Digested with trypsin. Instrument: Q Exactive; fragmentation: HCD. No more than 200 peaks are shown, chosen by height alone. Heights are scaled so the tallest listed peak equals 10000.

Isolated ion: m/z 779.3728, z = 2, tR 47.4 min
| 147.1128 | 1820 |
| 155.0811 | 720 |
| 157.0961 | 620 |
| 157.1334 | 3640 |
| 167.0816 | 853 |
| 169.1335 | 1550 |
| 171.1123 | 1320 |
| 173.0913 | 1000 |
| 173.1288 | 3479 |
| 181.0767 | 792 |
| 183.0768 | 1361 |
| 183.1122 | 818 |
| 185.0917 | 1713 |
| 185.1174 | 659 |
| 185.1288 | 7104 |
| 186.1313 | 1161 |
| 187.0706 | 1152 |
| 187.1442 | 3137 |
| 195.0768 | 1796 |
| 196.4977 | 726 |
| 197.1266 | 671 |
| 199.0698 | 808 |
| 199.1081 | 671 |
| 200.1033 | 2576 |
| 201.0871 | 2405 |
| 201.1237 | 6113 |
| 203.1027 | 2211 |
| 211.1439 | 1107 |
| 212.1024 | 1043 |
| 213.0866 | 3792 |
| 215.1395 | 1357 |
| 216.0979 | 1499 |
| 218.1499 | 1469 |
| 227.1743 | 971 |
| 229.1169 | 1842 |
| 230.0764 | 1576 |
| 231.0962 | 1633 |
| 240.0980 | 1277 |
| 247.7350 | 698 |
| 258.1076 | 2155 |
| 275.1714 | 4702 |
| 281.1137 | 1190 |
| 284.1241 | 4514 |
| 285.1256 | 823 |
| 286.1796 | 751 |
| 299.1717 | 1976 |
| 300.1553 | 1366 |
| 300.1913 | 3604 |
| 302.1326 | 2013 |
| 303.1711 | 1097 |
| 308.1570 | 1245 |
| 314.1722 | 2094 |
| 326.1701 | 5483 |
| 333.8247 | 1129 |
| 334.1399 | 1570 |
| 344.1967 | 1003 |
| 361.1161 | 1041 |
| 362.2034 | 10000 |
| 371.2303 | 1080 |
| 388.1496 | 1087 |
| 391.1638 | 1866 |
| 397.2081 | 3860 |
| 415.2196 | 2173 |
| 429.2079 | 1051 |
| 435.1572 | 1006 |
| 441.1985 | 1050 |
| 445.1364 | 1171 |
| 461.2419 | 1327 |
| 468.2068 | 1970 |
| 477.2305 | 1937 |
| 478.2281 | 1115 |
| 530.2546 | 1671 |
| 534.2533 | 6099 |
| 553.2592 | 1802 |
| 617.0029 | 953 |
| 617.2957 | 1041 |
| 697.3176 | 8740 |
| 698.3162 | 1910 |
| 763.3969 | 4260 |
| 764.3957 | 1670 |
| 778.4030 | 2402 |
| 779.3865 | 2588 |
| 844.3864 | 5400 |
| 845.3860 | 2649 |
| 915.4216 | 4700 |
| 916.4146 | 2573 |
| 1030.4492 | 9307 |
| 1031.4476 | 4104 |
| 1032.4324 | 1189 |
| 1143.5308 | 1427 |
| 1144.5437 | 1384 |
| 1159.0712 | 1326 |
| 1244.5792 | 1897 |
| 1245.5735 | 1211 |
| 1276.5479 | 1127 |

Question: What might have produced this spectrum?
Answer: IAETIDAFYGDSGAK [99%]

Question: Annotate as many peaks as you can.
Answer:
y4	362.2034
y10	1030.4492
y7	697.3176
b2	185.1288
y2-NH3	201.1237
y6	534.2533
y8	844.3864
y3	275.1714
y9	915.4216
internal AET-H2O	284.1241
y10 M+1	1031.4476
b4-H2O	397.2081
internal ET-H2O	213.0866
a2	157.1334
internal TI-CO	187.1442
y8 M+1	845.3860
internal AE	201.0871
internal ET-CO	203.1027
b4	415.2196
b3	314.1722
internal AET	302.1326
y5	477.2305
y7 M+1	698.3162
y12	1244.5792
internal ID	229.1169
y1	147.1128
internal ET	231.0962
internal DAF	334.1399
internal SGA	216.0979
y2	218.1499
y11	1143.5308
y11 M+1	1144.5437
internal IDA	300.1553
internal AE-H2O	183.0768
internal TI	215.1395
y12 M+1	1245.5735
b2 M+1	186.1313
internal DA	187.0706
y4-H2O	344.1967
internal AE-CO	173.0913
internal AET-H2O M+1	285.1256
a3	286.1796
internal TI-H2O	197.1266

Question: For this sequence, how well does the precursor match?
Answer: With a calculated m/z of 779.3752, the error comes to -3.1 ppm.